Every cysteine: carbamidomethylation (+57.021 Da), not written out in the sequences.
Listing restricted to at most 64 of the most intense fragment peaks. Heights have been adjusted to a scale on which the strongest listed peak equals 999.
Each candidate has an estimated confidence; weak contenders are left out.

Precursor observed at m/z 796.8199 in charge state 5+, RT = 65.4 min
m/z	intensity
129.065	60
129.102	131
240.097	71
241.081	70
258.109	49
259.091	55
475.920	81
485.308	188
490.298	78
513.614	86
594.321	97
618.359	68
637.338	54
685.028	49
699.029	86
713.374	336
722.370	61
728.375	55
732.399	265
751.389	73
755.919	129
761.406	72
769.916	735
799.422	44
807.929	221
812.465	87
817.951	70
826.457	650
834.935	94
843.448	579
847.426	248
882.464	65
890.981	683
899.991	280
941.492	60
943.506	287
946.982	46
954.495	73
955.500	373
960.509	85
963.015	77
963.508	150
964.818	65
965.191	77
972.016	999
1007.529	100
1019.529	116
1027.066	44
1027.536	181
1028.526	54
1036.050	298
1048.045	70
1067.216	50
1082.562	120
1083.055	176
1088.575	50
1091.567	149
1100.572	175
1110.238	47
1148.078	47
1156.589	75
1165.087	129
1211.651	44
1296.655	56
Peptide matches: {"KKLDPAQSASRENLLEEQGSIALRQEQIDNQTRIT": "secure"}
PTMs: none
Chemical formula: C166H283N53O60
Calculated monoisotopic mass: 3979.0723 Da
Precursor mass error: -2.3 ppm
Explained intensity: 87%
Bond coverage: 20 of 34
Source protein: Spectrin alpha chain, non-erythrocytic 1 (SPTAN1, Q13813)
Protein's organism: Homo sapiens
Residues the ladder does not order: L3-D4, P5-Q7, S8-N13, R24-E26, T32-T35
Marked peaks: b2(2+) at 129.102, internal-EQ-18 at 240.097, internal-EE-18 at 241.081, internal-EQ at 258.109, internal-EE at 259.091, b13(3+) at 475.920, b4 at 485.308, y4 at 490.298, b14(3+) at 513.614, b16(3+) at 594.321, y5 at 618.359, b17(3+) at 637.338, b19(3+) at 699.029, b13(2+) at 713.374, y6 at 732.399, y12(2+) at 751.389, b14-17(2+) at 761.406, b14(2+) at 769.916, y13-17(2+) at 799.422, y13(2+) at 807.929, b15-17(2+) at 817.951, b15(2+) at 826.457, y14-17(2+) at 834.935, y14(2+) at 843.448, y7 at 847.426, b16-17(2+) at 882.464, b16(2+) at 890.981, y15(2+) at 899.991, y16(2+) at 943.506, b17-17(2+) at 946.982, b17(2+) at 955.500, y8 at 960.509, y17-18(2+) at 963.015, y17-17(2+) at 963.508, y17(2+) at 972.016, b27(3+) at 1007.529, b18(2+) at 1019.529, y18-17(2+) at 1027.536, y18(2+) at 1036.050, b19(2+) at 1048.045, y28(3+) at 1067.216, y9 at 1088.575, b20(2+) at 1091.567, y19(2+) at 1100.572, y20(2+) at 1165.087

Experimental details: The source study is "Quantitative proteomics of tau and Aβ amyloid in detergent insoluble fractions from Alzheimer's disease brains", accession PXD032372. Origin (species): Homo sapiens. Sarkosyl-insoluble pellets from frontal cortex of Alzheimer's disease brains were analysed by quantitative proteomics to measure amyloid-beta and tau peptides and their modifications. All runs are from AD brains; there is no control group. Sample details: material: frontal cortex; clinical group: Alzheimer's disease. The proteins underwent Lys-N digestion. For these measurements the instrument was Orbitrap Eclipse and fragmentation was done by HCD.